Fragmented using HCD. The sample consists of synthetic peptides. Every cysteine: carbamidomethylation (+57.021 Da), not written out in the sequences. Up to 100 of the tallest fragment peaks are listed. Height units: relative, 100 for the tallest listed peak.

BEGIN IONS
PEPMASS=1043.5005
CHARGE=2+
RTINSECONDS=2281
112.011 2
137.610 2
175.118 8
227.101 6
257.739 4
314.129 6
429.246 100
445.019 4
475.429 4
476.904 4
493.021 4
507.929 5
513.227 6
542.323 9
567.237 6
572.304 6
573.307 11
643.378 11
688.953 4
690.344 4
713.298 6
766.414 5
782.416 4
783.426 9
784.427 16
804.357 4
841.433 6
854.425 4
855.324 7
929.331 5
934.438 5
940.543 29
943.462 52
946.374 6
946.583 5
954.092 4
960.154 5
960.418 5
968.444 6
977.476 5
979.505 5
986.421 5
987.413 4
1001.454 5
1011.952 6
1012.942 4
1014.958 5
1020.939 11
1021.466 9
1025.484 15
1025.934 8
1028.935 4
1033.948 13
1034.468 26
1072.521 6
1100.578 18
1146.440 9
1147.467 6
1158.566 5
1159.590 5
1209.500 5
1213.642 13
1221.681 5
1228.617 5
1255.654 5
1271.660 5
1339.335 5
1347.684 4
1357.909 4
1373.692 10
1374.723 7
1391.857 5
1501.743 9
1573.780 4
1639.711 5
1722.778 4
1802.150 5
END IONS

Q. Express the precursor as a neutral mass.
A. 2084.986 Da, i.e. (m/z − 1.00728) × 2.

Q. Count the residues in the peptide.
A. It contains 19 residues.

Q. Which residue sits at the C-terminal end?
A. That is lysine (K).

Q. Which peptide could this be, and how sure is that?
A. EAPESAQCLCPSLTIPNAK
Estimated confidence: firm, 99%

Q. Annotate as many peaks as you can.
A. 429.246 [y_4], 943.462 [y_17²⁺], 940.543 [y_9], 1100.578 [y_10], 1213.642 [y_11], 643.378 [y_6], 1373.692 [y_12], 1501.743 [y_13], 1146.440 [b_10], 542.323 [y_5], 855.324 [b_8-H2O], 227.101 [int PE], 713.298 [b_7], 567.237 [b_6-H2O], 513.227 [int PESAQ], 934.438 [y_17-H2O²⁺], 986.421 [b_9]

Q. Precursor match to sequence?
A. Calc. m/z 1043.5008, error -0.3 ppm.

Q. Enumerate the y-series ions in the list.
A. y4, y5, y6, y9, y10, y11, y12, y13 and y17.

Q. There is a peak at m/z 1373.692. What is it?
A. m/z 1373.692 represents y_12, namely the last 12 residues (CLCPSLTIPNAK), charge 1+.

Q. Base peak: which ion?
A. Identity of m/z 429.246: y_4 - the last 4 residues (PNAK), charge 1+.